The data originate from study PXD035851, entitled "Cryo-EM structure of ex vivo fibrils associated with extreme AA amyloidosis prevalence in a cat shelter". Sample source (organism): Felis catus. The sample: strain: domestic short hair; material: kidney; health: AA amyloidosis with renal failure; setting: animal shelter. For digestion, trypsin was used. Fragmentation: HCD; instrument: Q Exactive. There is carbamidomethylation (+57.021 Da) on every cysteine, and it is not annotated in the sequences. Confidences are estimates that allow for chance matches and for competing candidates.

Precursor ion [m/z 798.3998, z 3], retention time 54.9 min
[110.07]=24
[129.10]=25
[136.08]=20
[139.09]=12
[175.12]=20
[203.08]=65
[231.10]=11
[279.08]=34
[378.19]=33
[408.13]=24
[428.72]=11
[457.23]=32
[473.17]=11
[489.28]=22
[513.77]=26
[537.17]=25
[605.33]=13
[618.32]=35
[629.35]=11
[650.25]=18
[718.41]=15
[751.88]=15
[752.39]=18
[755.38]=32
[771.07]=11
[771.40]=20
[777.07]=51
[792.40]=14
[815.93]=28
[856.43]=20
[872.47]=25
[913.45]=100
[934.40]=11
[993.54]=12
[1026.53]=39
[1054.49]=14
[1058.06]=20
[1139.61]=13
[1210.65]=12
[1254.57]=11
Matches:
  MM[Oxidation]EEILKYEALIGTHESNIR, probability 50%
  M[Oxidation]MEEILKYEALIGTHESNIR, probability 45%
Localization is not certain.
Protein match: Fibrinogen C-terminal domain-containing protein (FGG, A0ABI7YZQ5); Location: 115-134; Precursor neutral mass: 2392.178 Da
Marked peaks (top candidate):
m/z 175.12: y1
m/z 489.28: y4
m/z 618.32: y5
m/z 755.38: y6
m/z 378.19: y6 2+
m/z 856.43: y7
m/z 428.72: y7 2+
m/z 913.45: y8
m/z 457.23: y8 2+
m/z 1026.53: y9
m/z 513.77: y9 2+
m/z 1139.61: y10
m/z 1210.65: y11
m/z 751.88: y13 2+
m/z 815.93: y14 2+
m/z 872.47: y15 2+
m/z 993.54: y17 2+
m/z 1058.06: y18 2+
m/z 279.08: b2
m/z 408.13: b3
m/z 537.17: b4
m/z 650.25: b5
m/z 1054.49: b8
m/z 1254.57: b10
m/z 473.17: b4-CH4SO
m/z 777.07: prec-CH4SO 3+
m/z 792.40: prec-H2O 3+
m/z 110.07: immonium H
m/z 136.08: immonium Y
m/z 752.39: y13 2+ M+1